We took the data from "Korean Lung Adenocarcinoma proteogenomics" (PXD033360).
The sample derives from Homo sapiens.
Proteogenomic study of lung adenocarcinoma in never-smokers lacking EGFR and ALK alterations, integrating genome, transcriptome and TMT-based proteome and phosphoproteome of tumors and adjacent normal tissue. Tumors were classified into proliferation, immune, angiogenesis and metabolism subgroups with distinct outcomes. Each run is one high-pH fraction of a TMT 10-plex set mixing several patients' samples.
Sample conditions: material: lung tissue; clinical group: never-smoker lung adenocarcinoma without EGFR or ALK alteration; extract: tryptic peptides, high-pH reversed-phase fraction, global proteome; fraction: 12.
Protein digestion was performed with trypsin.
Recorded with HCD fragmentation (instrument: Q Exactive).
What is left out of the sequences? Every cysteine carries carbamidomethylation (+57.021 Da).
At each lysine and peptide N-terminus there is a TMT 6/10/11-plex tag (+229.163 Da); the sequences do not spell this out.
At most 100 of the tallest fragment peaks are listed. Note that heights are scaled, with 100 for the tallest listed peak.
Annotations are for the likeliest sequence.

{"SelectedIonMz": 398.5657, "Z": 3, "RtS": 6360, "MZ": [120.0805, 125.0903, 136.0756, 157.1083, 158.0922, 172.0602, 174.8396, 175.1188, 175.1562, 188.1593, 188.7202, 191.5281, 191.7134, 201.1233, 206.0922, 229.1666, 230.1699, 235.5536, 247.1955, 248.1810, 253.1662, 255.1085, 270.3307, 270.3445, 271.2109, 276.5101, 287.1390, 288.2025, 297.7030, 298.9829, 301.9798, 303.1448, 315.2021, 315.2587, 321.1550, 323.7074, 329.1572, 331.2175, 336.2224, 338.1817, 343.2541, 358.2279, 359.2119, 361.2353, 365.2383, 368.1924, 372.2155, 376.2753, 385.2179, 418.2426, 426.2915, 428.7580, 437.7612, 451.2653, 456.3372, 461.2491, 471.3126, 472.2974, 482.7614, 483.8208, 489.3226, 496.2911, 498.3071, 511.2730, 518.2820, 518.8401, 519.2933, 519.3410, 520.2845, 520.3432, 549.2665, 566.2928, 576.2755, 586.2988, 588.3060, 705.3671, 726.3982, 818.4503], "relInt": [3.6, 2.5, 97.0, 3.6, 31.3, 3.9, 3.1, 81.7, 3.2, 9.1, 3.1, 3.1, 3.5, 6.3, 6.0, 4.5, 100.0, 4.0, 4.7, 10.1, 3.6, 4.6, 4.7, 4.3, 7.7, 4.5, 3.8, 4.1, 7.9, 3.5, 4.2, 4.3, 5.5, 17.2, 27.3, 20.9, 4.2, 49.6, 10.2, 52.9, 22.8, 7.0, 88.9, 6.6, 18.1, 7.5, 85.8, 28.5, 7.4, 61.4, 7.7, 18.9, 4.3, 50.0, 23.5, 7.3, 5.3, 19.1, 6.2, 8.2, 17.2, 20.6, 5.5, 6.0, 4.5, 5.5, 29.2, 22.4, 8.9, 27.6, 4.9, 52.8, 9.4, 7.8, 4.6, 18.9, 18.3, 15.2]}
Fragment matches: 175.1188 [y1 +R], 338.1817 [y2 +Y], 451.2653 [y3 +I], 566.2928 [y4 +D], 418.2426 [y6²⁺ +LR], 359.2119 [b1 +E], 472.2974 [b2 +L], 372.2155 [b4²⁺ +RD], 428.7580 [b5²⁺ +I], 157.1083 [y1-H2O], 158.0922 [y1-NH3], 321.1550 [y2-NH3], 549.2665 [y4-NH3], 705.3671 [y5-NH3], 818.4503 [y6-NH3], 726.3982 [b4-NH3], 331.2175 [a1], 385.2179 [internal LRD], 136.0756 [immonium Y], 230.1699 [whole tag]
Top candidate: ELRDIYR, high, 85% / ELRDLYR, very low, 10%
Leucine and isoleucine cannot be told apart here.
Modifications: only the fixed ones
Calculated monoisotopic mass: 1192.6767 Da
Mass error: -1.2 ppm
Matched intensity: 64%
Bonds covered: 6 of 6
Order not shown by the fragments: none